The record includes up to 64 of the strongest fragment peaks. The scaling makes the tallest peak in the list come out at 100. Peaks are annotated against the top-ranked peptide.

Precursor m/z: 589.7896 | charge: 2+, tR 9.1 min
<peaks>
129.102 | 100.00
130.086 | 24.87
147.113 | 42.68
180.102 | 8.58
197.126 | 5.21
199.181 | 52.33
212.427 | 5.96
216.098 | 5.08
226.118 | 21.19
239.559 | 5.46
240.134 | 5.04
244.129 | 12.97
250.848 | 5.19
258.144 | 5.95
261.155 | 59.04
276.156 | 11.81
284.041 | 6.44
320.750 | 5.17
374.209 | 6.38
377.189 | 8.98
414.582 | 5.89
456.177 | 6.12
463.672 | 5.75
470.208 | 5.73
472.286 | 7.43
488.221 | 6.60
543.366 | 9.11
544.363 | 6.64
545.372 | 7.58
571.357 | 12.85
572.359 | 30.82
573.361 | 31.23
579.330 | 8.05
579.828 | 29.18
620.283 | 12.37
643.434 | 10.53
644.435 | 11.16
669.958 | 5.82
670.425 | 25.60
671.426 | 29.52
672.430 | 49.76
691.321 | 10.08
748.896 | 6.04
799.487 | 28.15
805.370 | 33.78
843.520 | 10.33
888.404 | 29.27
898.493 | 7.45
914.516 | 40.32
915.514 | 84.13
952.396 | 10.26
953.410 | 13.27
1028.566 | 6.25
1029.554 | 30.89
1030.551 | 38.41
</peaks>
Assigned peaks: 129.102: y1-H2O+ | 130.086: y1-NH3+ | 147.113: y1+ | 199.181: a2+ | 258.144: y2-H2O+ | 276.156: y2+ | 374.209: b3+ | 620.283: y5+ | 691.321: y6+ | 805.370: y7+ | 888.404: y8-CH4SO+ | 952.396: y8+
Interpretation: LLM(+15.99)NANTEEK - 99%
Chemical formula: C48H83N13O19S
Theoretical neutral mass: 1177.5649 Da
Precursor mass error: -0.2 ppm
Backbone bonds with an ion: 6 of 9
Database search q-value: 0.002

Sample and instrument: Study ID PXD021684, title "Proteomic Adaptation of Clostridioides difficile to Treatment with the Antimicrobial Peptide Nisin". Organism: Clostridioides difficile 630. Conditions of this sample: strain: 630Δerm; genotype: wild type; material: cells; medium: brain heart infusion; treatment: none (control, before nisin); time: 0 min; extract: membrane fraction; method: Q Exactive, top10 DDA. Digestion was done with trypsin. The fragments were produced by HCD.